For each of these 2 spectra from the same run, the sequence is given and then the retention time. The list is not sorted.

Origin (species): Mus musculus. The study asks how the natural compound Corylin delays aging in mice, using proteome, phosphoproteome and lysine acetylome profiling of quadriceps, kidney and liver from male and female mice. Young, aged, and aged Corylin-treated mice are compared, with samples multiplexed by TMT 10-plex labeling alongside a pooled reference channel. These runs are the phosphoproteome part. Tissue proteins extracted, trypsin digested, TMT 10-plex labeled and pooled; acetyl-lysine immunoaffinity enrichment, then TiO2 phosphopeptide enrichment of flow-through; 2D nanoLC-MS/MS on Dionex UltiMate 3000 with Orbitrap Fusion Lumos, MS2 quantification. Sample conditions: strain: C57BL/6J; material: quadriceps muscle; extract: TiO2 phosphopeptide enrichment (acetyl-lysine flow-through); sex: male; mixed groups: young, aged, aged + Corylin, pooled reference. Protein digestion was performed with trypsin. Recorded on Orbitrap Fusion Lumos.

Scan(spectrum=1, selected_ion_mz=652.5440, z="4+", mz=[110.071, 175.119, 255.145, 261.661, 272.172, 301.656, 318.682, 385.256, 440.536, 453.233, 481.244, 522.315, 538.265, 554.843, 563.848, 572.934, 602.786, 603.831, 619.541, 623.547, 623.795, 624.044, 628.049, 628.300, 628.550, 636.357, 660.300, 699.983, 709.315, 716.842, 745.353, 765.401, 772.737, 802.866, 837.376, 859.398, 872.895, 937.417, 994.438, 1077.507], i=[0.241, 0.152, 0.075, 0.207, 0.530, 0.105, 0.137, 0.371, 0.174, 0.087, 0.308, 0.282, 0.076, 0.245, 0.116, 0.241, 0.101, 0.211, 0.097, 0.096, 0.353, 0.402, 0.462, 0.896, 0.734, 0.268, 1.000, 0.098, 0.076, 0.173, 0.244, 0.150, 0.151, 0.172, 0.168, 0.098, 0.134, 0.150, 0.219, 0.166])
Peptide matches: {"(+229.16)-GHREHDNEDLGDS(+79.97)AENHLPR": 0.99}
Ions assigned: 660.300 is b9²⁺, 628.300 is prec-H3PO4⁴⁺ M+1, 628.550 is prec-H3PO4⁴⁺ M+2, 272.172 is y2, 628.049 is prec-H3PO4⁴⁺, 385.256 is y3, 481.244 is b6²⁺, 522.315 is y4, 636.357 is y5, 745.353 is b11²⁺, 110.071 is immonium H, 994.438 is b16-H3PO4²⁺, 261.661 is y4²⁺, 440.536 is b9³⁺, 716.842 is b10²⁺, 802.866 is b12²⁺, 837.376 is b13-H3PO4²⁺, 1077.507 is y10-H3PO4, 175.119 is y1, 765.401 is y6, 937.417 is b15-H3PO4²⁺, 318.682 is y5²⁺, 872.895 is b14-H3PO4²⁺, 602.786 is b8²⁺, 453.233 is y8-H3PO4²⁺, 538.265 is b7²⁺, 255.145 is y2-NH3
Elution time: 26.0 minutes

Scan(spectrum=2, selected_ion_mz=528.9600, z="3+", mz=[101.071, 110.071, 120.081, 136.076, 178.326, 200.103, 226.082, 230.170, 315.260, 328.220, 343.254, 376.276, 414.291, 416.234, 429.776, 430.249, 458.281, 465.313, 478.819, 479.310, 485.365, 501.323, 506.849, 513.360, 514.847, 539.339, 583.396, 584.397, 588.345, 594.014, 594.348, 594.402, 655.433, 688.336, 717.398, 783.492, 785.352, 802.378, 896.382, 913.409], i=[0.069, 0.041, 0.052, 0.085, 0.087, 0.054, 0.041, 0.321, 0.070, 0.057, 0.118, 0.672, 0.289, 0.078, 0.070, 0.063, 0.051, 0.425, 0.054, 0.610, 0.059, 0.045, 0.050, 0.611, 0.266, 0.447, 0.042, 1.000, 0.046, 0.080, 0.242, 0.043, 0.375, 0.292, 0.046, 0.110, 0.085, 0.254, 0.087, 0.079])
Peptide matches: {"(+229.16)-IAVAAQNC(+45.99)YK(+229.16)": 0.99}
Ions assigned: 584.397 is b4, 376.276 is y1, 513.360 is b3, 539.339 is y2, 655.433 is b5, 230.170 is tag ion, 688.336 is y3, 414.291 is b2, 802.378 is y4, 343.254 is b1, 783.492 is b6, 136.076 is immonium Y, 785.352 is y4-NH3, 913.409 is y5-NH3, 315.260 is a1, 101.071 is immonium Q, 485.365 is a3, 200.103 is int AQ
Elution time: 55.0 minutes